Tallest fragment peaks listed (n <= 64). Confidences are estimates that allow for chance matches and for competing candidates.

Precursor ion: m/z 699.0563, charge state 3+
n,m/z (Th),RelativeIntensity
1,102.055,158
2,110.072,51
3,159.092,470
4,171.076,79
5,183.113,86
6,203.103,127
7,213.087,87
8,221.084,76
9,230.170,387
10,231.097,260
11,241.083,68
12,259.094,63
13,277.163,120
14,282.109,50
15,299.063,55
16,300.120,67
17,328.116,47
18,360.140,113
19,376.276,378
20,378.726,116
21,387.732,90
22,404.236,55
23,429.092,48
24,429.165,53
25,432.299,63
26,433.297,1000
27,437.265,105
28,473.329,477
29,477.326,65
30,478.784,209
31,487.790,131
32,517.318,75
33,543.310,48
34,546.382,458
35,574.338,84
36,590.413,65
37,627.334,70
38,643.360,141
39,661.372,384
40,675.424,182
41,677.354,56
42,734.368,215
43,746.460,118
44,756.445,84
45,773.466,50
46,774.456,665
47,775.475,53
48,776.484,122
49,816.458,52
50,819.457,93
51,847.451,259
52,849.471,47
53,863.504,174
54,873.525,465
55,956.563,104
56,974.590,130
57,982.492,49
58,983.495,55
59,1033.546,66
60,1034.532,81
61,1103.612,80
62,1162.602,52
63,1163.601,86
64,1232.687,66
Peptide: [+229.1629]-SSIGSLVTEESTELGK[+229.1629] [confident]
Modified residues: a TMT 6/10/11-plex tag on the N-terminus and a TMT 6/10/11-plex tag on K16; Calculated mass: 2094.1462 Da; Intensity explained: 58%; Cleavages seen: 12 of 15; From protein: A-kinase anchor protein SPHKAP (Sphkap, P0C6C0); Residues: 593-608; Organism: Rattus norvegicus
Marked peaks: 102.06 imm E | 203.10 int. TE-CO | 213.09 int. TE-H2O | 230.17 tag ion | 231.10 int. TE | 241.08 int. EE-H2O | 259.09 int. EE | 360.14 int. TEE | 376.28 y1 | 404.24 b2 | 433.30 y2 | 517.32 b3 | 546.38 y3 | 574.34 b4 | 643.36 b5-H2O | 661.37 b5 | 675.42 y4 | 746.46 a6 | 756.45 b6-H2O | 774.46 b6 | 863.50 y6 | 873.53 b7 | 956.56 b8-H2O | 1103.61 b9

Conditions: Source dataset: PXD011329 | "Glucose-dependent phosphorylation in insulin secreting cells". Species: Rattus norvegicus. Sample conditions: strain: INS-1E; material: cell lysate; medium: Krebs-Ringer bicarbonate HEPES buffer; multiplexed conditions: high glucose 16.7 mM and low glucose 2.5 mM at 5, 30 and 60 min. Digestion protease: trypsin. These spectra were measured on LTQ Orbitrap Elite.